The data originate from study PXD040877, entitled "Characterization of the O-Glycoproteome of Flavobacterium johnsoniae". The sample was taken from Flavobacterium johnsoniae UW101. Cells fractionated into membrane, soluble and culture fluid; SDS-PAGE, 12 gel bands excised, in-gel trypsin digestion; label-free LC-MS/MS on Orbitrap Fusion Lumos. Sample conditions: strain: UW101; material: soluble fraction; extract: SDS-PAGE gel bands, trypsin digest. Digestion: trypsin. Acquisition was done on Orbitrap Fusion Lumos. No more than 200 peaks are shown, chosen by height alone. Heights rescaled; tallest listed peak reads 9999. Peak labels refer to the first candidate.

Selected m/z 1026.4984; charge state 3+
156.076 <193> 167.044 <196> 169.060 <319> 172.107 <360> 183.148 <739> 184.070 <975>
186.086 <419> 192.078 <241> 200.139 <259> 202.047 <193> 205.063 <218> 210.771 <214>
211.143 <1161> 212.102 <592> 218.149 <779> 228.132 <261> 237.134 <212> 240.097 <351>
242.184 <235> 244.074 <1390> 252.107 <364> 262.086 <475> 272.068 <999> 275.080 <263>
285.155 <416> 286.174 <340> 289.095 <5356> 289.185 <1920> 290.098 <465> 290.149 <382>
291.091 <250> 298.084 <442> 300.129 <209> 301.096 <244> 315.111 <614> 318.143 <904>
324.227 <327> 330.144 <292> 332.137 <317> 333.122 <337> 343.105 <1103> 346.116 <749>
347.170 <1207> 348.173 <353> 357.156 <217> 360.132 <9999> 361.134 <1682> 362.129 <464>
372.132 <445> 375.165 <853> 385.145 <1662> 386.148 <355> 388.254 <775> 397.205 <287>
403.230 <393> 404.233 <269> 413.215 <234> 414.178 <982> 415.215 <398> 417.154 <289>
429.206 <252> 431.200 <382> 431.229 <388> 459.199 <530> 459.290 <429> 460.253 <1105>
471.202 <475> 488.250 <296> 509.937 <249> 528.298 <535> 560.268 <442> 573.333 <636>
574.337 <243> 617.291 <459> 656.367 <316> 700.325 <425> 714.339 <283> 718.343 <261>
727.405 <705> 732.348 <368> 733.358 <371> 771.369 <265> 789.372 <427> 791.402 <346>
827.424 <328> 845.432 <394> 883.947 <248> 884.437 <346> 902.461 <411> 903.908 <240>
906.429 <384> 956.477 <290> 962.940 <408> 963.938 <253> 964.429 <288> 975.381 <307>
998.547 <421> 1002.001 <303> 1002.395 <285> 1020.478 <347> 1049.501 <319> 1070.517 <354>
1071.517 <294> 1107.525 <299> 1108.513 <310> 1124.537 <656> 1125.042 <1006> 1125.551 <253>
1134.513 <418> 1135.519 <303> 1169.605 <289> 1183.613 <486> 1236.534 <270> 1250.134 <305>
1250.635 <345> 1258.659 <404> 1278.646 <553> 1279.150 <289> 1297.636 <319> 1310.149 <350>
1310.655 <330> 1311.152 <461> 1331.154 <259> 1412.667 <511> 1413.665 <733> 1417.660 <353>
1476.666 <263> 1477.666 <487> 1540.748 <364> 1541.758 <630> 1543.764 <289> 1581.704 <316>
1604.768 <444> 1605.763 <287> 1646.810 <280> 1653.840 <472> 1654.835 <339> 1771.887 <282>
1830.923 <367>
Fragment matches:
y_2 +AK	218.149
y_3 +A	289.185
y_4 +V	388.254
y_5 +A	459.290
y_6 +N	573.333
y_8 +AM[+15.9949]	791.402
y_9 +D	906.429
y_10 +N	1020.478
y_11 +N	1134.513
y_14 +DNL	1476.666
y_15 +K	1604.768
y_19 2+	1002.001
y_25 2+	1310.149
b_2 +C[+71.0371]N	289.095
b_3 +A	360.132
b_4 +V	459.199
y_2-H2O	200.139
y_7-CH4SO	656.367
y_8-CH4SO	727.405
y_10-CH4SO	956.477
y_11-CH4SO	1070.517
y_13-CH4SO	1297.636
y_14-CH4SO	1412.667
y_16-CH4SO	1653.840
b_2-NH3	272.068
b_3-NH3	343.105
a_3	332.137
GPG internal	212.102
AVG internal	228.132
NAV internal	285.155
TAL internal	286.174
PGY internal	318.143
AM[+15.9949]N internal	333.122
GPGY internal	375.165
IETA internal	415.215
PGYI internal	431.229
PGYIE internal	560.268
b_2 M+1	290.098
b_3 M+1	361.134
y_6 M+1	574.337
y_11-CH4SO M+1	1071.517
y_11 M+1	1135.519
y_25 2+ M+1	1310.655
y_25 2+ M+2	1311.152
y_14-CH4SO M+1	1413.665
y_15 M+1	1605.763
y_16-CH4SO M+1	1654.835
ID: C[+71.0371]NAVGPGYIETALLKDNLNNDAM[+15.9949]NAVAAK
Confidence in the match: 0.75
Next best: none
Measured neutral mass: 3076.473 Da